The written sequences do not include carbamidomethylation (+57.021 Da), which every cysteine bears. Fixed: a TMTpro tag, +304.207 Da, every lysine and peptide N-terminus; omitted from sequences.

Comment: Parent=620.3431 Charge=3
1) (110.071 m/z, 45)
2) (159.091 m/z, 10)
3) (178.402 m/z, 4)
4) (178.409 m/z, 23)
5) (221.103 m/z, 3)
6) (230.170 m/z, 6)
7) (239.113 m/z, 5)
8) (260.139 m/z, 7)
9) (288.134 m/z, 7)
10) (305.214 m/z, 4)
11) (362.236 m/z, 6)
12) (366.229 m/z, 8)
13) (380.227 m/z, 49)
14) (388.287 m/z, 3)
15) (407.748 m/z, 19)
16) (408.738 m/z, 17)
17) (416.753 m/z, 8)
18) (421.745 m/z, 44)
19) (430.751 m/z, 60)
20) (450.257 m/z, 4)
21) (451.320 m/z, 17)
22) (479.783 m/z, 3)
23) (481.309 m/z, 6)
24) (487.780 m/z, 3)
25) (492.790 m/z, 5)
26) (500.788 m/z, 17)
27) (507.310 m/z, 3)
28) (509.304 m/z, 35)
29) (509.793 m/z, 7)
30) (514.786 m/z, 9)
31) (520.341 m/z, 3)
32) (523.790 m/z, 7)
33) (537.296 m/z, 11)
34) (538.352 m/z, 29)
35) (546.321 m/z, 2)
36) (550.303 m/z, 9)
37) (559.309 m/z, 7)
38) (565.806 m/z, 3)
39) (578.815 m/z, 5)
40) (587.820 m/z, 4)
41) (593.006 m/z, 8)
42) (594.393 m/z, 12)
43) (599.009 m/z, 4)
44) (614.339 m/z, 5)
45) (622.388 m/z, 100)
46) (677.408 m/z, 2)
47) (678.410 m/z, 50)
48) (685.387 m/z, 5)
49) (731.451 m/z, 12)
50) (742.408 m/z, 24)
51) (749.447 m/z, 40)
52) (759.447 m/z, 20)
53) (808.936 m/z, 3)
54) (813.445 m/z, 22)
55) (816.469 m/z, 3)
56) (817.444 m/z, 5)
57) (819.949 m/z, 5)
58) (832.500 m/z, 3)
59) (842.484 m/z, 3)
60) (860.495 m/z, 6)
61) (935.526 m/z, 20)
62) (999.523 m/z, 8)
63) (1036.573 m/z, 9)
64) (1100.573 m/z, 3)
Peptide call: GFLHTWAGM[+15.9949]SK (confidence 0.99)
PTMs: oxidation on M9 | Molecular formula: C73[13C]14H133N17[15N]4O21S | Precursor error: +1.0 ppm | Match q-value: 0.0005 | Organism: Homo sapiens | Order not shown by the fragments: none
Labelled peaks: b3 622.39, b5 2+ 430.75, y4-CH4SO 678.41, b4 2+ 380.23, imm H 110.07, b5-H2O 2+ 421.75, y5-CH4SO 749.45, b2 509.30, y2 538.35, y4 742.41, y5 813.45, b4 759.45, y6-CH4SO 935.53, y1 451.32, a3 594.39, a4 731.45, imm W 159.09, b7-H2O 2+ 550.30, y7-CH4SO 1036.57, b6-H2O 2+ 514.79, y6 999.52, TW-CO internal 260.14, b6 2+ 523.79, b7 2+ 559.31, TW internal 288.13, a2 481.31, b5 860.50, b1 362.24, y3 685.39, b8-H2O 2+ 578.82, precursor-H2O 3+ 614.34, HT internal 239.11, b8 2+ 587.82, intact tag 305.21, precursor-CH4SO 3+ 599.01, b5-H2O 842.48, y2-H2O 520.34, y7 1100.57, a5 832.50, HT-H2O internal 221.10

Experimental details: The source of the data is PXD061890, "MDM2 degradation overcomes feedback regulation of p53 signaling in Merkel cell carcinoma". The biological source of the sample is Homo sapiens. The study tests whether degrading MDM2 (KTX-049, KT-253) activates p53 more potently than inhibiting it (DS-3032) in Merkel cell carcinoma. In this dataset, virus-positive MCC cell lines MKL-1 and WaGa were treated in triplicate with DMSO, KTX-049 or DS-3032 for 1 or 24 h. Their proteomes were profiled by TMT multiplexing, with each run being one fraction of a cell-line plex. Cleaved with trypsin. The measurements used Orbitrap Fusion Lumos as the mass spectrometer and HCD for fragmentation.